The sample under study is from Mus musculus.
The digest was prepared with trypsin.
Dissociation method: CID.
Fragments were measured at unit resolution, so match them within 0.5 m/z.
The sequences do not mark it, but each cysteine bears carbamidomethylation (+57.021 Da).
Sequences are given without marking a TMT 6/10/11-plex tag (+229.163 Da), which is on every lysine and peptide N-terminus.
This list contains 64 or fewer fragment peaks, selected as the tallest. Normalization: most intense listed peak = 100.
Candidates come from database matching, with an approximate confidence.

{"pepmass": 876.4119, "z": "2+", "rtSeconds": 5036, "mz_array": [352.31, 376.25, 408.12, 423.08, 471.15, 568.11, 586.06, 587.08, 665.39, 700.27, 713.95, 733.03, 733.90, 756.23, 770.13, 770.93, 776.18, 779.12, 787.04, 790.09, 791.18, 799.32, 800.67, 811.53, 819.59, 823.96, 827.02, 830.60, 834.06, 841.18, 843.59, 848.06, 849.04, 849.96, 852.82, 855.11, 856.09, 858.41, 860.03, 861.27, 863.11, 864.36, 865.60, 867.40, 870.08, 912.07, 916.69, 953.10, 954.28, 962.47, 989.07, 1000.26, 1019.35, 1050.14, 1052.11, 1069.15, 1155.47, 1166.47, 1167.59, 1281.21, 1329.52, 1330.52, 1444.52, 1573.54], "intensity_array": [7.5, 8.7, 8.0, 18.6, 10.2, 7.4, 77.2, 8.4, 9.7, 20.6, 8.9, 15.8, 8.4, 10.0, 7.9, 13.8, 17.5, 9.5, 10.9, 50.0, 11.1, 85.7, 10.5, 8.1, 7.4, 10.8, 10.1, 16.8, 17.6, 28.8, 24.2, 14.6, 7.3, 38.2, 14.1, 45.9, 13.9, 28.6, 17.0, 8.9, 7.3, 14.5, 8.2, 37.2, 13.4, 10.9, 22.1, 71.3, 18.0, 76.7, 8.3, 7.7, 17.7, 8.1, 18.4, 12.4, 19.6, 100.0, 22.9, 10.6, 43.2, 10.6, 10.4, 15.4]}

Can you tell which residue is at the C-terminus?
C = cysteine.

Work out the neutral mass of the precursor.
1750.809 Da, from (m/z − 1.00728) × 2.

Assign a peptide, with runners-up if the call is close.
#1 QITQVYGFYDEC [very high]

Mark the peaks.
  423.08 y3
  471.15 b2
  568.11 y4-H2O
  586.06 y4
  587.08 y4 iso1
  700.27 b4
  733.03 y5
  733.90 y5 iso1
  790.09 y6
  791.18 y6 iso1
  799.32 b5
  867.40 p-H2O++
  953.10 y7
  954.28 y7 iso1
  962.47 b6
  1019.35 b7
  1052.11 y8
  1166.47 b8
  1167.59 b8 iso1
  1281.21 y10
  1329.52 b9
  1330.52 b9 iso1
  1444.52 b10
  1573.54 b11

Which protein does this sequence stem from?
Serine/threonine-protein phosphatase 6 catalytic subunit (Ppp6c, Q9CQR6), residues 118 to 129 (other genes whose proteins hold it: 3).

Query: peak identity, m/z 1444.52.
m/z 1444.52 = b10; the first 10 residues (QITQVYGFYD), charge 1+.